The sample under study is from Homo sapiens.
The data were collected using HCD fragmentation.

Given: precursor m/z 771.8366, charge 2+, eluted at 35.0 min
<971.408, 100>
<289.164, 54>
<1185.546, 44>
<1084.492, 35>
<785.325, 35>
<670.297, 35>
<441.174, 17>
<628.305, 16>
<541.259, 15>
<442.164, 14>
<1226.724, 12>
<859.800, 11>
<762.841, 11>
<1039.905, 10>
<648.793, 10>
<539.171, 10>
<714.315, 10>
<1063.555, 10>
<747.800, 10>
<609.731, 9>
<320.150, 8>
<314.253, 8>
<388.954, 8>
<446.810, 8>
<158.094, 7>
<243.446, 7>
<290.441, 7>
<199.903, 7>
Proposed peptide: N[+0.9840]NQTIWDEHDNR
Match confidence: medium
Close rivals: NN[+0.9840]QTIWDEHDNR [very low]
These differ only in where the modification sits.
Source protein: Tektin-2 (TEKT2, Q9UIF3)
Location: 50-61
Organism: Homo sapiens
Neutral mass: 1541.659 Da
Labelled peaks, taking the likeliest candidate:
158.094	y1-17
289.164	y2
441.174	b4-18
442.164	b4-17
541.259	y4
648.793	y10-17^2
670.297	y5
762.841	parent-18^2
785.325	y6
971.408	y7
1084.492	y8
1185.546	y9